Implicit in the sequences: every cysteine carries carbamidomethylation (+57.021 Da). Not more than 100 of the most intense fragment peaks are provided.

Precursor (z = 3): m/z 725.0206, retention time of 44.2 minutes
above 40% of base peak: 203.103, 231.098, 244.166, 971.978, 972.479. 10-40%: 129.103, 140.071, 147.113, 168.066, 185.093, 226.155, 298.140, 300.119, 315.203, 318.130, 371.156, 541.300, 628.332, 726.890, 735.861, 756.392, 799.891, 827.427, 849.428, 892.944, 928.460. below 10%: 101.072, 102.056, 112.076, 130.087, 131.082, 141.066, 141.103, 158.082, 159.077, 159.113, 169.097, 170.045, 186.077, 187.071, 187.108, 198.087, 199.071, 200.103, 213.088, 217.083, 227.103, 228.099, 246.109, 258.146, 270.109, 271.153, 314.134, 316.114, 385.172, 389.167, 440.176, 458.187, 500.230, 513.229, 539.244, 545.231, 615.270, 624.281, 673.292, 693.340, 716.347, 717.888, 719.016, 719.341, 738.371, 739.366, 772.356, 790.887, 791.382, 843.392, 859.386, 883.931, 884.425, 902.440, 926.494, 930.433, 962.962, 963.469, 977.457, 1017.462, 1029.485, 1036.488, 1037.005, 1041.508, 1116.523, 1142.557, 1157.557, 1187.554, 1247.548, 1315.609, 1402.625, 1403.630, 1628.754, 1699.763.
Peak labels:
147.113 y1 +K
244.166 y2 +P
315.203 y3 +A
541.300 y5 +PE
271.153 y5++
628.332 y6 +S
756.392 y7 +Q
827.427 y8 +A
926.494 y9 +V
735.861 y14++
799.891 y15++ +Q
849.428 y16++ +V
892.944 y17++ +S
928.460 y18++ +A
971.978 y19++ +S
1036.488 y20++ +E
231.098 b2 +TE
318.130 b3 +S
389.167 b4 +A
1247.548 b12
624.281 b12++
129.103 y1-H2O
130.087 y1-NH3
226.155 y2-H2O
738.371 y7-H2O
739.366 y7-NH3
790.887 y15-H2O++
791.382 y15-NH3++
883.931 y17-H2O++
884.425 y17-NH3++
962.962 y19-H2O++
963.469 y19-NH3++
213.088 b2-H2O
300.119 b3-H2O
371.156 b4-H2O
458.187 b5-H2O
615.270 b12-H2O++
203.103 a2
719.016 p-H2O+++
719.341 p-NH3+++
131.082 int. SA-CO
141.066 int. SA-H2O
141.103 int. AP-CO
159.077 int. SA
159.113 int. SV-CO
169.097 int. AP
185.093 int. SP
187.108 int. SV
199.071 int. ES-H2O
200.103 int. AQ
217.083 int. ES
227.103 int. PE
228.099 int. SAS-H2O
246.109 int. SAS
258.146 int. ASV
298.140 int. PEA
314.134 int. SPE
385.172 int. SPEA
101.072 imm Q
102.056 imm E
972.479 y19++ isotope
Best match: TESASVQGRN(+0.98)TDVAQSPEAPK - 90%; else TESASVQ(+0.98)GRNTDVAQSPEAPK - 5%
PTMs: deamidation on N10 | Chemical formula: C88H145N27O37 | Theoretical neutral mass: 2172.0295 Da | Explained intensity: 83% | Backbone bonds with an ion: 15 of 20 | Measured neutral mass: 2172.040 Da | Order not shown by the fragments: G8-D12, P17-E18

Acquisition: The sample was prepared from Homo sapiens. Sample conditions: method: Q Exactive, LC-MS/MS. Proteolysis: trypsin. Peptide fragmentation: HCD.